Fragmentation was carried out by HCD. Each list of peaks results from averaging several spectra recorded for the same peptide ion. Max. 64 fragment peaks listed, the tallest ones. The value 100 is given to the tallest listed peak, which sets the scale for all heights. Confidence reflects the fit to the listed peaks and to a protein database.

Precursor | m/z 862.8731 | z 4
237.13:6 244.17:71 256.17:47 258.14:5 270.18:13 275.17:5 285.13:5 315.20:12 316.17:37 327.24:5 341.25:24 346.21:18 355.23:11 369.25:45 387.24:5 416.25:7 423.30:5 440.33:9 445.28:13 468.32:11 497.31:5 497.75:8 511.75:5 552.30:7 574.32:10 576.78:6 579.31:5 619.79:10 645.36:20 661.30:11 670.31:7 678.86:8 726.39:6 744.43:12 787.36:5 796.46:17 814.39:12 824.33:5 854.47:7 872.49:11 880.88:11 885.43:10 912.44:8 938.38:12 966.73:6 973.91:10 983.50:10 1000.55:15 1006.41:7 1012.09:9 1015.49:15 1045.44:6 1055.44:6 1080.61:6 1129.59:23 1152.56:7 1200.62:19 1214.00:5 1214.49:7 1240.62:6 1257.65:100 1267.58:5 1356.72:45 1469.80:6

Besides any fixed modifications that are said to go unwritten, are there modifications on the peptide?
Affirmative: deamidation on N15 and carbamidomethylation on C17.

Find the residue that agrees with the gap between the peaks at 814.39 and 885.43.
The residue matching the gap of 71.04 is alanine (A), residue mass 71.04.

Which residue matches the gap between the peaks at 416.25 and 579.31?
gap=163.06; residue=tyrosine (Y); residue mass=163.06

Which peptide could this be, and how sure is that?
MALVHFDAHTDTYAN(+0.98)GC(+57.02)EFDHGTMFYTAPK 99%

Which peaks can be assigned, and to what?
244.17: y2, 315.20: y3, 416.25: y4, 579.31: y5, 726.39: y6, 1015.49: y9, 1152.56: y10, 576.78: y10^2+, 1267.58: y11, 880.88: y15^2+, 938.38: y16^2+, 973.91: y17^2+, 1055.44: y18^2+, 1214.00: y21^2+, 1012.09: y26^3+, 316.17: b3, 552.30: b5, 814.39: b7, 885.43: b8, 511.75: b9^2+, 619.79: b11^2+, 670.31: b12^2+, 787.36: b14^2+, 1045.44: b27^3+, 661.30: b12-H2O^2+, 1214.49: y21^2+ isotope

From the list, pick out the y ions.
y2, y3, y4, y5, y6, y9, y10, y11, y15, y16, y17, y18, y21 and y26.

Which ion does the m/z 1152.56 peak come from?
The signal at m/z 1152.56 corresponds to y10, namely the last 10 residues (HGTMFYTAPK), charge 1+.